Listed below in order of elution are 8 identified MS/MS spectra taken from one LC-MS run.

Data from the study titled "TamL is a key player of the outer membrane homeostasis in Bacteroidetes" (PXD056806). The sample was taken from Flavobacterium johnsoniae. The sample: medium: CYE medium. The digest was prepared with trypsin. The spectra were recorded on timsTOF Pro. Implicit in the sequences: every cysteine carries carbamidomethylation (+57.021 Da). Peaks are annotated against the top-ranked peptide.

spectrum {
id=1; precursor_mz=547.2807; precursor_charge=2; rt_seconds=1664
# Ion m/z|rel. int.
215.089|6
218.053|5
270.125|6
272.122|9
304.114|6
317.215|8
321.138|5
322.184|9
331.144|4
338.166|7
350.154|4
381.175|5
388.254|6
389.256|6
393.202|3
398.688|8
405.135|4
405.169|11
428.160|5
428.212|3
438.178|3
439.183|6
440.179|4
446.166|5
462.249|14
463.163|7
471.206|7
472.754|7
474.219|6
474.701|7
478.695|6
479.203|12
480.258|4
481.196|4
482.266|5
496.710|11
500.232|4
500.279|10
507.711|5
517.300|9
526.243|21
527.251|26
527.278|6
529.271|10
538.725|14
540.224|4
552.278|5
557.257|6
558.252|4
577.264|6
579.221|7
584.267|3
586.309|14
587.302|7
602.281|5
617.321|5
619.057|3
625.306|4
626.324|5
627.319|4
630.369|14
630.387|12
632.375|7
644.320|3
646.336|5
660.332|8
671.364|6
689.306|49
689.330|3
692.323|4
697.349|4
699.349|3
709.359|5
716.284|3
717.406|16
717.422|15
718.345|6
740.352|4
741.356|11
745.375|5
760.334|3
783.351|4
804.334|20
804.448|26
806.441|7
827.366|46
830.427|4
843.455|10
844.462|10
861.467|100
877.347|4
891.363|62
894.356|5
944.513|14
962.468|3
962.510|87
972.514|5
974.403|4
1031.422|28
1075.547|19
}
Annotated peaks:
215.089 b2-H2O
317.215 y3
388.254 y4
446.166 b5-H2O
472.754 y10-H2O 2+
500.279 y5-NH3
517.300 y5
577.264 b6
630.387 y6
717.422 y7
804.448 y8
843.455 y9-H2O
844.462 y9-H2O isotope
861.467 y9
944.513 y10-H2O
962.510 y10
Interpretation: MTGSSIEAVAK 99%

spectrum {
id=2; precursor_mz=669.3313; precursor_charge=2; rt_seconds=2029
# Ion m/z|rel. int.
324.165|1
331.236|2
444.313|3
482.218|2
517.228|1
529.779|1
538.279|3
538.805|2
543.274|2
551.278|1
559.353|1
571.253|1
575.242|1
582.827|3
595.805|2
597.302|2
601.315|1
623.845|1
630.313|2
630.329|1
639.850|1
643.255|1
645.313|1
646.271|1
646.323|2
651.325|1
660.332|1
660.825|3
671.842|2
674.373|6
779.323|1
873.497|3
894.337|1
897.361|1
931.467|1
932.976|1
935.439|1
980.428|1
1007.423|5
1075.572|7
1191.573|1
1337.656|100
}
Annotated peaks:
331.236 y3
444.313 y4
529.779 y10-NH3 2+
538.279 y10 2+
559.353 y5
575.242 b5-H2O
595.805 y11 2+
646.271 b6-H2O
660.332 precursor-H2O 2+
660.825 precursor-NH3 2+
674.373 y6
779.323 b7
873.497 y8
894.337 b8
1007.423 b9
1075.572 y10
1191.573 b11
1337.656 precursor
Interpretation: FDSDKADDLIAK 99%

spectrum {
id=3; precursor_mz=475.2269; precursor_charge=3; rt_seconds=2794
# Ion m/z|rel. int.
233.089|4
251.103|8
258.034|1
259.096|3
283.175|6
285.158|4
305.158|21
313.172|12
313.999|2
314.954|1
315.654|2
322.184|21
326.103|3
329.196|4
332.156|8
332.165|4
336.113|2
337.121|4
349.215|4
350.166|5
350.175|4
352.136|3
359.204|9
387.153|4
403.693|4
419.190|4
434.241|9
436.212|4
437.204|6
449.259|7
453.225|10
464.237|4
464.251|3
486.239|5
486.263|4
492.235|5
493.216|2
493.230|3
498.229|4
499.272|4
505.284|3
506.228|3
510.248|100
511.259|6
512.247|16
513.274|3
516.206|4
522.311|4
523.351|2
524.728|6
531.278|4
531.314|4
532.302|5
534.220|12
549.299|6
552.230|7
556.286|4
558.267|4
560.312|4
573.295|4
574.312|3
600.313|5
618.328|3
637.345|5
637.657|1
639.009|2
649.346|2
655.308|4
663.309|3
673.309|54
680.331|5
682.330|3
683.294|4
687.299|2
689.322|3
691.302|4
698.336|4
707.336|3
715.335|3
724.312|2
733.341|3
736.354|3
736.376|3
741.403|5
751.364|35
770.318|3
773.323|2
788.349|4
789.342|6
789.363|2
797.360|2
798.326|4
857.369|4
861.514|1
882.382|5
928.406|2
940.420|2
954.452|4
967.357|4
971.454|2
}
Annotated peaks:
305.158 y2-NH3
322.184 y2
329.196 b3-H2O
437.204 internal-FTTS
453.225 y3
492.235 y4-H2O
493.230 y4-NH3
510.248 y4
549.299 b5
618.328 b6-H2O
673.309 y5
733.341 b7-H2O
751.364 b7
770.318 y6-H2O
788.349 y6
857.369 y7-H2O
971.454 b9
Interpretation: AKFTTSDYGMFR 99%

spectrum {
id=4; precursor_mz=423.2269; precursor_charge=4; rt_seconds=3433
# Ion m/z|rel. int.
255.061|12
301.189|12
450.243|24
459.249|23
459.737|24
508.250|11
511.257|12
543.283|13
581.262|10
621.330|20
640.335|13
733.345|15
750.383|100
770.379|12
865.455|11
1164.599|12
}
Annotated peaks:
301.189 b3
459.249 y8-H2O 2+
459.737 y8-NH3 2+
508.250 y4
621.330 y5
733.345 y6-NH3
750.383 y6
Interpretation: AKTPEDLGKELFEGR 90%

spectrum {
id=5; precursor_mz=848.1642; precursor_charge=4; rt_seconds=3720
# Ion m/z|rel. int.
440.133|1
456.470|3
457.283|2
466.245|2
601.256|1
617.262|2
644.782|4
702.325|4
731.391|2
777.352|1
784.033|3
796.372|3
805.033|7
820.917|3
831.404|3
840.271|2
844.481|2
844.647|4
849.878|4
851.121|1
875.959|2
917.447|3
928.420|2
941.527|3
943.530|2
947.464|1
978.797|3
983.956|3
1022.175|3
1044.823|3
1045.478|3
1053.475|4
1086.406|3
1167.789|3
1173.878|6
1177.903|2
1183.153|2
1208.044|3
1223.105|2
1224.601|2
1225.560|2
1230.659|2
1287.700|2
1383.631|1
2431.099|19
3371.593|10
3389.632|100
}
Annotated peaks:
457.283 b4
731.391 y7
831.404 b8
844.481 y8
928.420 b9-NH3
941.527 y9
1223.105 y23 2+
1230.659 y12
1287.700 y13
2431.099 b23-H2O
3389.632 precursor
Interpretation: NTLKDAGMNPEDVDHINTHGTSTPLGDVAELK 90%

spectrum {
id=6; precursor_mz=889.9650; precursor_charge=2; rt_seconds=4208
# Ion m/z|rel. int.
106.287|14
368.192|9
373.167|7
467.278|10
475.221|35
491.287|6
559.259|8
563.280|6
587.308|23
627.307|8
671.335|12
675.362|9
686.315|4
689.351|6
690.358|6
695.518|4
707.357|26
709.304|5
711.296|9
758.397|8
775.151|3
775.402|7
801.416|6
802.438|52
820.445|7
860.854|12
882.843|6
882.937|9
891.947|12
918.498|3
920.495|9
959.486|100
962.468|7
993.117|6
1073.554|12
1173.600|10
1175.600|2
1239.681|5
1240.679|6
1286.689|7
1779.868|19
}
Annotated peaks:
373.167 internal-PSTS
475.221 b4-H2O
491.287 internal-YTLI
587.308 y6
689.351 b6-H2O
707.357 b6
775.402 y8
802.438 b7-H2O
820.445 b7
959.486 y10
1173.600 y12
1286.689 y13
Interpretation: DYTLITLPSTSPANASK 90%

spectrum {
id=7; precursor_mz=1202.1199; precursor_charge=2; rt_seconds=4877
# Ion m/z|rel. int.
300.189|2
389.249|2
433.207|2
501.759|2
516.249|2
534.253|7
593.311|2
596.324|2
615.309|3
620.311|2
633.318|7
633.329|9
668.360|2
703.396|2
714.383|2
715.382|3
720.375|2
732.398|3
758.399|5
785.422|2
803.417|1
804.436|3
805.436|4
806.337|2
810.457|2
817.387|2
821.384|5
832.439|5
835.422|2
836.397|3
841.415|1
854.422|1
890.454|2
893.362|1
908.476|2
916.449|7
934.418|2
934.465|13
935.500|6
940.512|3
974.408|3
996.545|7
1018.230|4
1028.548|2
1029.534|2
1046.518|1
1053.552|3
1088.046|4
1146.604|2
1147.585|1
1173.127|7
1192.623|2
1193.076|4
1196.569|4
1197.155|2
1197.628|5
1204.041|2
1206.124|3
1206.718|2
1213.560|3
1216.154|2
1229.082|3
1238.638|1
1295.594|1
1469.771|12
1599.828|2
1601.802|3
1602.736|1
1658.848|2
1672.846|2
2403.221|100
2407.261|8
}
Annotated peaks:
433.207 internal-GFID
516.249 b5-H2O
534.253 b5
615.309 b6-H2O
633.329 b6
668.360 y6
714.383 b7-H2O
732.398 b7
785.422 b8-H2O
803.417 b8
916.449 b9-H2O
934.465 b9
935.500 y18 2+
996.545 y10
1469.771 y14
Interpretation: TGFIDVVAMPQTFGVATIYSASK 90%

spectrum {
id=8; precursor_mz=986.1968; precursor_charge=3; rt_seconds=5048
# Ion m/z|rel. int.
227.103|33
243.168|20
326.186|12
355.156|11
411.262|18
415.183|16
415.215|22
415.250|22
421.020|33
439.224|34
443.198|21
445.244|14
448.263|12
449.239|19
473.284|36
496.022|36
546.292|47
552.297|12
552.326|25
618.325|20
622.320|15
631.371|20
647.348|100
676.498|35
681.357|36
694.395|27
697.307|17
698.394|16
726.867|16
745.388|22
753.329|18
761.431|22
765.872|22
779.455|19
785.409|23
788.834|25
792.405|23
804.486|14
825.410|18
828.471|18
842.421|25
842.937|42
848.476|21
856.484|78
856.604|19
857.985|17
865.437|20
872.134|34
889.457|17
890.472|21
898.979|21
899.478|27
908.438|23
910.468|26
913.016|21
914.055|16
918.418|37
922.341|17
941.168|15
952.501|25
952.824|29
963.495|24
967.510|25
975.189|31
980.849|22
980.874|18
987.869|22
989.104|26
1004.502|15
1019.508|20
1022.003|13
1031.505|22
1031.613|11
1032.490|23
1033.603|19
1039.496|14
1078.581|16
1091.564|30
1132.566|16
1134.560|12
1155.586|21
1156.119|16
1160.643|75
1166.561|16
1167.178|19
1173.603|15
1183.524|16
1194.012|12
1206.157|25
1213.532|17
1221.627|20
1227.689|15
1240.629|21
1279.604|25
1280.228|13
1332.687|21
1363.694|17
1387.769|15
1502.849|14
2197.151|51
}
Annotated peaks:
243.168 y2-NH3
449.239 internal-YATI
546.292 b5
647.348 b6
681.357 internal-PNLNLE
694.395 y12 2+
856.484 y15 2+
889.457 b8
913.016 y16 2+
1031.613 y9
1132.566 b10
1160.643 y10
1206.157 y21 2+
1387.769 y12
2197.151 y19
Interpretation: LTPYATIEENLPNLNLEDIETITVLK 90%